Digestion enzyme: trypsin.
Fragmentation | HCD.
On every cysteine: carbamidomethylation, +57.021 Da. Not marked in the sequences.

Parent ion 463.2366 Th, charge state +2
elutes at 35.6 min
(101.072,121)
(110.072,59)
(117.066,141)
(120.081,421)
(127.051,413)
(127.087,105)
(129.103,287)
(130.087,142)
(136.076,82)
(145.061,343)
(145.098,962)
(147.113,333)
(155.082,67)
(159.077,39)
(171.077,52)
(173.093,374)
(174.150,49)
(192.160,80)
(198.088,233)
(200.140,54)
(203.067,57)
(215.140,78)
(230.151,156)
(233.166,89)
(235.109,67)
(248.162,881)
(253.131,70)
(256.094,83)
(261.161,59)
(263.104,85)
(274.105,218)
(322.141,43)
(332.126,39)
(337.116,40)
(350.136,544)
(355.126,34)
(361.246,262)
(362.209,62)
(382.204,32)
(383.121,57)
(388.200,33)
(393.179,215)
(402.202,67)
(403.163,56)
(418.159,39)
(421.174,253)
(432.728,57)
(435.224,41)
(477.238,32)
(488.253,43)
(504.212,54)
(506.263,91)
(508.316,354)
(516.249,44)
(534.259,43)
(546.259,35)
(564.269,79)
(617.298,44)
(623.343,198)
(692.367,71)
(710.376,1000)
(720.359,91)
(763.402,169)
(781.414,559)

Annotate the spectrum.
710.38 y6 | 248.16 y2 | 781.41 y7 | 350.14 int SDF | 120.08 imm F | 508.32 y4 | 145.06 b1 | 147.11 y1 | 129.10 y1-H2O | 361.25 y3 | 421.17 int ASDF | 198.09 b2-H2O | 274.11 int ASD | 623.34 y5 | 763.40 y7-H2O | 230.15 y2-H2O | 130.09 y1-NH3 | 117.07 a1 | 233.17 int FI-CO | 263.10 int DF | 256.09 int ASD-H2O | 215.14 int IT | 692.37 y6-H2O | 235.11 int DF-CO | 362.21 int FIT | 261.16 int FI | 203.07 int SD | 332.13 int SDF-H2O | 159.08 int AS | 418.16 b4 | 382.20 y7-H2O(2+) | 477.24 int DFIT

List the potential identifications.
(carb)-TASDFITK
Reliability: near certain, 99%
Other possibilities: nothing close